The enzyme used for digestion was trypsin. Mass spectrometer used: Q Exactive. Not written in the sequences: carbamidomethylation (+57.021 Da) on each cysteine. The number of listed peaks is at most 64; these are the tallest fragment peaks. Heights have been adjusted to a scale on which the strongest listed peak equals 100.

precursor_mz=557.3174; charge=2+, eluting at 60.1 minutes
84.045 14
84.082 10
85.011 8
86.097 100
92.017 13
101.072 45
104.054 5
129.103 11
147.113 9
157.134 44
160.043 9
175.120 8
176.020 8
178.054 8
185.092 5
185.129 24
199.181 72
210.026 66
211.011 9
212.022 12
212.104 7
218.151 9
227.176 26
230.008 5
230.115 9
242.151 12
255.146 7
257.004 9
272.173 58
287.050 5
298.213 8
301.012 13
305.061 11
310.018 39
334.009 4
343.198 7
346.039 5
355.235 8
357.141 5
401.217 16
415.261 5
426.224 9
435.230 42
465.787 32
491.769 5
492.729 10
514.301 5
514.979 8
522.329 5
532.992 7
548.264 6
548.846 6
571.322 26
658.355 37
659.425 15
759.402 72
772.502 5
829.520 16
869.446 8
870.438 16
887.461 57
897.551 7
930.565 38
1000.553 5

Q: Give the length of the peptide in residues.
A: It contains 10 residues.

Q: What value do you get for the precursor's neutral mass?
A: By the relation M = (m/z − 1.00728) × 2, M is 1112.620 Da.

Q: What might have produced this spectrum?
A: LLQTSGLEPR
Probability correct: 99%

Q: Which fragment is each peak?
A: {"175.120": "y1 +R", "272.173": "y2 +P", "401.217": "y3 +E", "514.301": "y4 +L", "571.322": "y5 +G", "658.355": "y6 +S", "759.402": "y7 +T", "887.461": "y8 +Q", "1000.553": "y9 +L", "227.176": "b2 +LL", "355.235": "b3 +Q", "255.146": "y2-NH3", "869.446": "y8-H2O", "870.438": "y8-NH3", "435.230": "y8-H2O^2", "491.769": "y9-H2O^2", "199.181": "a2", "212.104": "QT-H2O internal", "230.115": "QT internal", "242.151": "LQ internal", "343.198": "LQT internal", "84.045": "E-H2O immonium", "86.097": "L/I immonium", "101.072": "Q immonium"}